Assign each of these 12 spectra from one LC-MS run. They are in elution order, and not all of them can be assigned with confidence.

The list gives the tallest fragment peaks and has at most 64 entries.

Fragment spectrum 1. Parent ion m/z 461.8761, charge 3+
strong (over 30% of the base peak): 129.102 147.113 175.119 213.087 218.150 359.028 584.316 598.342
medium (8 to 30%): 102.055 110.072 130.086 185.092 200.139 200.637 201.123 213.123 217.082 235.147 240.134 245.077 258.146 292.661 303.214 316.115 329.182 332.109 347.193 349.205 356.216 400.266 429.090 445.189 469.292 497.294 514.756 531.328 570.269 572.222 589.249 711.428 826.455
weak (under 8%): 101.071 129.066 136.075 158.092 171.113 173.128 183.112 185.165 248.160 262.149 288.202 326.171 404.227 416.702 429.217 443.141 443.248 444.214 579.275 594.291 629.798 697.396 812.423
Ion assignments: 102.055 is E immonium, 158.092 is y1-NH3, 175.119 is y1, 200.637 is y3++, 235.147 is y4-H3PO4++, 240.134 is b2-H2O, 258.146 is b2, 292.661 is y5-H3PO4++, 303.214 is y2, 332.109 is internal-TDD, 349.205 is y6-H3PO4++, 400.266 is y3, 429.217 is precursor-H3PO4+++, 469.292 is y4-H3PO4, 514.756 is y9-H3PO4++, 572.222 is b5-NH3, 579.275 is y10-H3PO4++, 584.316 is y5-H3PO4, 589.249 is b5, 697.396 is y6-H3PO4, 812.423 is y7-H3PO4
Top hit: KETDDIDS(ph)PKR
Conf.: almost certain
Formula: C53H91N16O25P | Calculated monoisotopic mass: 1382.6079 Da | Protein: LIM and calponin homology domains-containing protein 1 (Limch1, Q3UH68)

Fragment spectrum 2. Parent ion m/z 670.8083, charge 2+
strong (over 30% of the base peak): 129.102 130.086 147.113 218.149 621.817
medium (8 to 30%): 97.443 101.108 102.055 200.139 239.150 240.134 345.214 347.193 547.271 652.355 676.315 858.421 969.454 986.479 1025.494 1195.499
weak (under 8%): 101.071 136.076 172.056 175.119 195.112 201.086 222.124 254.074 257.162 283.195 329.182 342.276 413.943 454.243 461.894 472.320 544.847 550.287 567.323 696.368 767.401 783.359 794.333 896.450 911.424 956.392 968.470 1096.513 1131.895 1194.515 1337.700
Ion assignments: 101.071 is Q immonium, 101.108 is a1, 102.055 is E immonium, 129.102 is y1-H2O, 130.086 is y1-NH3, 147.113 is y1, 200.139 is y2-H2O, 201.086 is internal-EA, 218.149 is y2, 239.150 is b2-H2O, 240.134 is b2-NH3, 257.162 is b2, 329.182 is y3-H2O, 347.193 is y3, 454.243 is b4-H3PO4, 547.271 is y5, 567.323 is b5-H3PO4, 621.817 is precursor-H3PO4++, 676.315 is y6, 696.368 is b6-H3PO4, 767.401 is b7-H3PO4, 794.333 is b6, 858.421 is y8-H3PO4, 896.450 is b8-H3PO4, 956.392 is y8, 986.479 is y9-H3PO4, 1025.494 is b9-H3PO4, 1096.513 is b10-H3PO4, 1194.515 is b10, 1195.499 is y10-NH3
Top hit: KQQS(ph)LEAEEAK
Conf.: almost certain
Formula: C52H90N15O24P | Calculated monoisotopic mass: 1339.6021 Da | Protein: Drebrin (Dbn1, Q9QXS6)

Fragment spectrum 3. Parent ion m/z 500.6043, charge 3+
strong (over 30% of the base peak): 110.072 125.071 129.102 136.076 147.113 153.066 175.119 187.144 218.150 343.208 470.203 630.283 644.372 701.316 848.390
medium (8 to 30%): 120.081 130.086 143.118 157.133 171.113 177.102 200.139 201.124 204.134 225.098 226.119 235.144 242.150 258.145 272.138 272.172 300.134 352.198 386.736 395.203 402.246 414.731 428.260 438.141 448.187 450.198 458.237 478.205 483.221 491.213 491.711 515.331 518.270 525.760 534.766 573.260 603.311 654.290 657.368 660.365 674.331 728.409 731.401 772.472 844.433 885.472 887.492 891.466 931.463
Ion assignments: 110.072 is H immonium, 129.102 is y1-H2O, 130.086 is y1-NH3, 136.076 is Y immonium, 147.113 is y1, 187.144 is a2, 200.139 is y2-H2O, 201.124 is y2-NH3, 218.150 is y2, 258.145 is internal-SAV, 352.198 is b3, 395.203 is internal-HSAV, 657.368 is y6, 728.409 is y7, 891.466 is y8
Top hit: TLHSAVYAARPDAK
Conf.: highly likely
Formula: C66H106N20O20 | Calculated monoisotopic mass: 1498.7892 Da | Protein: Alpha-adducin (Add1, Q9QYC0) | Specificity: one end was not made by the enzyme

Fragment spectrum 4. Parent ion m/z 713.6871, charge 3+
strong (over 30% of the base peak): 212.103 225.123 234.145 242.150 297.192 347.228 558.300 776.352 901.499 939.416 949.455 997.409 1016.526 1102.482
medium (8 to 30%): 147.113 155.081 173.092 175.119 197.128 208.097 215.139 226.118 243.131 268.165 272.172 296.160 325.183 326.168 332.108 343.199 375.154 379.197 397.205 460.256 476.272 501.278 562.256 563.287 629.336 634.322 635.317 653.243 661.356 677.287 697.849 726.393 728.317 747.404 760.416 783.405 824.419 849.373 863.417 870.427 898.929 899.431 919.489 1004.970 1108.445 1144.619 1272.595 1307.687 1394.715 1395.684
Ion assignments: 147.113 is y1, 155.081 is internal-TA-H2O, 173.092 is internal-TA, 215.139 is internal-IQ(deam)-CO, 225.123 is b2-NH3, 234.145 is y2, 242.150 is b2, 243.131 is internal-IQ(deam), 325.183 is b3-H2O, 326.168 is b3-NH3, 332.108 is internal-SDE, 343.199 is b3, 347.228 is y3, 375.154 is internal-TASD, 379.197 is internal-SYK, 397.205 is b4-NH3, 476.272 is y4, 863.417 is y15++, 898.929 is y16++, 899.431 is y16++ M+1, 901.499 is y8, 949.455 is y17++, 1004.970 is y18-NH3++, 1016.526 is y9, 1144.619 is y10, 1307.687 is y11, 1394.715 is y12
Top hit: LQTASDESYKDPTNIQ(deam)LSK
Conf.: highly likely
Not ruled out: LQTASDESYKDPTN(deam)IQLSK [less likely]
Positional isomers that this scan does not fully resolve.
Formula: C91H147N23O36 | Calculated monoisotopic mass: 2138.0379 Da | Protein: Spectrin alpha chain, non-erythrocytic 1 (Sptan1, A3KGU9)

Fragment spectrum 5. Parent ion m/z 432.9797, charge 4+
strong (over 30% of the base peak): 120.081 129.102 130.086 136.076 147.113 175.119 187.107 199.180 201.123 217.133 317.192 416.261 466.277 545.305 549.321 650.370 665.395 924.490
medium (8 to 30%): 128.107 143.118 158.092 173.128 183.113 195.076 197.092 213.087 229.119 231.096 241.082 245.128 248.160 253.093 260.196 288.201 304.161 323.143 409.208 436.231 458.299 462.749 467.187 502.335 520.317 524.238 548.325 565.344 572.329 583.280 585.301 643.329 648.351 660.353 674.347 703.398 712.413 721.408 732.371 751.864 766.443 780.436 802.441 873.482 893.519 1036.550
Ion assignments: 136.076 is Y immonium, 158.092 is y1-NH3, 175.119 is y1, 199.180 is a2, 317.192 is y3, 416.261 is y4, 467.187 is internal-DVN(deam)H, 545.305 is y5, 674.347 is y6, 751.864 is y13++, 802.441 is y7, 873.482 is y8, 1036.550 is y9
Top hit: LIDVN(deam)HYAKEEVAAR
Conf.: highly likely
Formula: C76H121N21O25 | Calculated monoisotopic mass: 1727.8842 Da | Protein: Spectrin alpha chain, non-erythrocytic 1 (Sptan1, P16546)

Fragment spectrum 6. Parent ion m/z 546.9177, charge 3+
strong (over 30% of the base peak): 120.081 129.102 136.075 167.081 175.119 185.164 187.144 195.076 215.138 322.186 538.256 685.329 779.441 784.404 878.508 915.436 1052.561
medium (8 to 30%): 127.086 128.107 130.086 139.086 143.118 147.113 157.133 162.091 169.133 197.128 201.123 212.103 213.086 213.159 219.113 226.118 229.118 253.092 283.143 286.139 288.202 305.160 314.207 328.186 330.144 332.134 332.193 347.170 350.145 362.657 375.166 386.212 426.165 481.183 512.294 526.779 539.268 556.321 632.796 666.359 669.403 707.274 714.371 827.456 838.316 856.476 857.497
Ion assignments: 120.081 is F immonium, 127.086 is a1, 136.075 is Y immonium, 175.119 is y1, 195.076 is b2-NH3, 212.103 is b2, 213.086 is internal-PD, 226.118 is y3++, 253.092 is internal-DH, 305.160 is y2-NH3, 322.186 is y2, 347.170 is a3, 350.145 is internal-PDH, 362.657 is b6++, 375.166 is b3, 481.183 is internal-PDHM, 538.256 is y4, 632.796 is y10++, 685.329 is y5, 707.274 is b6-NH3, 784.404 is y6, 838.316 is b7-NH3, 915.436 is y7
Top hit: (+26)-QGYPDHMVFSEFR
Conf.: highly likely
Calculated monoisotopic mass: 1637.7297 Da | Protein: Unconventional myosin-XVIIIa (Myo18a, Q9JMH9)

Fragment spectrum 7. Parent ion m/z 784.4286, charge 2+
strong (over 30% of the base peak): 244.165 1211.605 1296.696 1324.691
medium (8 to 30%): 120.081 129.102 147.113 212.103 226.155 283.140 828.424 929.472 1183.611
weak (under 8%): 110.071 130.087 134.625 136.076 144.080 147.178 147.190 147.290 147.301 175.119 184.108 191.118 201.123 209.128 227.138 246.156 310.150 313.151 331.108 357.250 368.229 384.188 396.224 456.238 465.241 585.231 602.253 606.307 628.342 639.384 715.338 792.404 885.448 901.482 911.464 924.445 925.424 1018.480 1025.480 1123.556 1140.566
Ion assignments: nothing assigned
Top hit: none found

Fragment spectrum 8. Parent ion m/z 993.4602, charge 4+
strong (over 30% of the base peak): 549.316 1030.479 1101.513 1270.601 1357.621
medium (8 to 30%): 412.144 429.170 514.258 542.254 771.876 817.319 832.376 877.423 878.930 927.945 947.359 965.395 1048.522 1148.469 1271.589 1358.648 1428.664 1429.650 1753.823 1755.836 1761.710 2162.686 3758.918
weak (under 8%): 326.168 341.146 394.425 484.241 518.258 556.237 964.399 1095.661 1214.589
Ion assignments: 326.168 is internal-PDI, 341.146 is internal-PEN, 412.144 is b4-NH3, 429.170 is b4, 484.241 is internal-PDIAS, 518.258 is y5, 542.254 is b5, 556.237 is internal-PENSQ, 817.319 is b7, 877.423 is y17++, 927.945 is y18++, 947.359 is b8-NH3, 964.399 is b8, 965.395 is b8 M+1, 1048.522 is y20++, 1148.469 is b10, 1270.601 is y12, 1357.621 is y13, 1428.664 is y14, 1753.823 is y17
Top hit: NQEGLC(cam)DFPSPENSQGILQTPDIASPSADRPEGEGQK selected as M+2
Conf.: about even
Not ruled out: NQEGLC(cam)DFPSPEN(deam)SQGILQTPDIASPSADRPEGEGQK selected as M+1 [less likely]; NQEGLC(cam)DFPSPENSQ(deam)GILQTPDIASPSADRPEGEGQK selected as M+1 [less likely]
Deamidation and a 13C precursor both add about 1 Da.
Protein: G protein-regulated inducer of neurite outgrowth 3 (Gprin3, Q8BWS5)

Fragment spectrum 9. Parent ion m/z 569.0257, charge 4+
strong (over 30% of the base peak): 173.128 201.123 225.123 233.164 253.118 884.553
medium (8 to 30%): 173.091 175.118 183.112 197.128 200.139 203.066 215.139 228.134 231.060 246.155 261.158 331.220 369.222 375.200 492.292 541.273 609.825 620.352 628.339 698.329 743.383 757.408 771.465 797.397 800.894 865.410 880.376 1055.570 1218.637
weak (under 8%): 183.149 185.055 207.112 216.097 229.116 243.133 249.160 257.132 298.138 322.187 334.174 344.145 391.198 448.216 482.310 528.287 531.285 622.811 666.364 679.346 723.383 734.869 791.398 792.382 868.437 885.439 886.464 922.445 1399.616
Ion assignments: 173.128 is a2, 175.118 is y1, 183.112 is b2-H2O, 201.123 is b2, 298.138 is b3-H2O, 331.220 is y2, 344.145 is internal-IDD, 541.273 is y8++, 622.811 is y9++, 679.346 is y10++, 734.869 is y11-NH3++, 743.383 is y11++, 792.382 is y12-NH3++, 800.894 is y12++, 865.410 is y13++
Top hit: SIDDLEDQLYHQLEQN(deam)RR
Conf.: highly likely
Not ruled out: SIDDLEDQLYHQLEQ(deam)NRR [less likely]; SIDDLEDQLYHQ(deam)LEQNRR [less likely]
Positional isomers that this scan does not fully resolve.
Formula: C95H149N29O36 | Calculated monoisotopic mass: 2272.0720 Da | Protein: Tropomyosin 1, alpha (Tpm1, E9Q452)

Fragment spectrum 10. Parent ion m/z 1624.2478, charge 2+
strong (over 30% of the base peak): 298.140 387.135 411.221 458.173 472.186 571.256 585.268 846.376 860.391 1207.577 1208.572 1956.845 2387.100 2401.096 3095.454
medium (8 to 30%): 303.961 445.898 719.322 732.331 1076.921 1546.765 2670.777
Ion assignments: 472.186 is b4, 585.268 is b5, 2387.100 is y21, 3095.454 is y28-H2O
Top hit: MPDQISVSEFVAETHEDYKAPTASSFTTR selected as M+3
Conf.: about even

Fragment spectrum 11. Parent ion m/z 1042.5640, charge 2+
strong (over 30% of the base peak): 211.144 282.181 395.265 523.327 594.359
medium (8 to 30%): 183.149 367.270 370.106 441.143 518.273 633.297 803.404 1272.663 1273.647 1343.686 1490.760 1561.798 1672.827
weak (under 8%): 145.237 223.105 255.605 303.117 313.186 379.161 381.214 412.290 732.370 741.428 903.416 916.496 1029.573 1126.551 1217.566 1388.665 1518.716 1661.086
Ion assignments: 183.149 is a2, 211.144 is b2, 282.181 is b3, 313.186 is internal-ALQ, 367.270 is a4, 381.214 is y3, 395.265 is b4, 518.273 is y4, 523.327 is b5, 594.359 is b6, 633.297 is y5, 732.370 is y6, 741.428 is b7, 803.404 is y7, 916.496 is y8, 1029.573 is y9, 1272.663 is y11, 1343.686 is y12, 1490.760 is y13, 1561.798 is y14, 1672.827 is y15-NH3
Top hit: (+26)-IAALQAFADQLIAVDHYAK
Conf.: highly likely
Calculated monoisotopic mass: 2083.1102 Da | Protein: Spectrin alpha chain, non-erythrocytic 1 (Sptan1, P16546)

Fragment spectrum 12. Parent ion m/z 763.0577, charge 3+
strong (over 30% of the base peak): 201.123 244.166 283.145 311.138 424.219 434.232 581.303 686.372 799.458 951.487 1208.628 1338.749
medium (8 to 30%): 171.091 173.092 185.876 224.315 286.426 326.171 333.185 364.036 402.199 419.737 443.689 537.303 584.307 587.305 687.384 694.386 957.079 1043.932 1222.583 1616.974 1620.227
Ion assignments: 333.185 is y3, 434.232 is y4, 581.303 is y5, 694.386 is y6, 951.487 is y8, 1208.628 is y11, 1222.583 is b12
Top hit: TDSQTLLATFGSLEQLFTASR selected as M+1
Conf.: highly likely
Formula: C100H160N26O35 | Calculated monoisotopic mass: 2285.1539 Da | Protein: DNA excision repair protein ERCC-1 (Ercc1, P07903)

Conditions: The sample was sourced from Mus musculus. The study asks whether activated Gαo directly binds effector proteins in the brain. Gαo complexes were immunopurified from mouse brain lysates pretreated with GDP or GTPγS, with control IgG immunoprecipitations as negative controls, in triplicate, and analysed by LC-MS/MS to find proteins enriched with active Gαo. Sample conditions: material: whole brain lysate immunoprecipitate; treatment: anti-Gαo IP, GTPγS; dose: 100 µM nucleotide; extract: gel plug in-gel tryptic digest. Digested with trypsin. Fragmentation was carried out by HCD, with Q Exactive Plus as the instrument.